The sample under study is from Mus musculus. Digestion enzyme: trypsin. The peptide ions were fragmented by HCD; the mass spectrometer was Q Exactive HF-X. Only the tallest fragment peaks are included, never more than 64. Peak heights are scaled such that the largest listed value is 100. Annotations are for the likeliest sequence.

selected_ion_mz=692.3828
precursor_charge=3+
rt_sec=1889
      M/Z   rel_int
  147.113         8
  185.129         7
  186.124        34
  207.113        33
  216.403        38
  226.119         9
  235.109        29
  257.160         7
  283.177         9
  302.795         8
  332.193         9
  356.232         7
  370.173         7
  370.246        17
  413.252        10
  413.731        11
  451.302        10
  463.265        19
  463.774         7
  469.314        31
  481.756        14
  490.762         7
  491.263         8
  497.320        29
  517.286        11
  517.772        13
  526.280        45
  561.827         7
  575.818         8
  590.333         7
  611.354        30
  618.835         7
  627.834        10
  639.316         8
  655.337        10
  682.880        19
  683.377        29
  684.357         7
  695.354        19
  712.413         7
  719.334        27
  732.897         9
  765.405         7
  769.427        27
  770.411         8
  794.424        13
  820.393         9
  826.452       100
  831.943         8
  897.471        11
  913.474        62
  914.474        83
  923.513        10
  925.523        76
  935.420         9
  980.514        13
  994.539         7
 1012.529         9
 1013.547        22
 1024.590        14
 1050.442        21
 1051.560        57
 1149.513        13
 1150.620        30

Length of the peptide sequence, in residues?
21 residues long.

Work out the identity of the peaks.
147.113,y1 +K
497.320,y4 +PPR
712.413,y6 +SQ
769.427,y7 +G
826.452,y8 +G
413.731,y8 2+
925.523,y9 +V
463.265,y9 2+
1024.590,y10 +V
732.897,y15 2+
831.943,y17 2+ +PT
186.124,b2 +KG
413.252,b4 +NL
611.354,b6 +PT
980.514,b10
490.762,b10 2+
1051.560,b11 +A
526.280,b11 2+
1150.620,b12 +V
575.818,b12 2+
481.756,b10-H2O 2+
517.772,b11-NH3 2+
226.119,QP internal
370.173,PGSQ internal
491.263,b10 2+ 13C

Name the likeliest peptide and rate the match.
KGNLPTPGSQAVVGGSQPPRK
How sure: 99%
Alternative assignments: n/a

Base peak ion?
The peak at m/z 826.452 comes from y8, that is, the last 8 residues (GGSQPPRK), charge 1+.

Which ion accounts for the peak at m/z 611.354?
Ion b6 is the peak at m/z 611.354: the first 6 residues (KGNLPT), charge 1+.

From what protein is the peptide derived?
E3 ubiquitin-protein ligase ZNF598 (Znf598, Q80YR4), residues 509 to 529.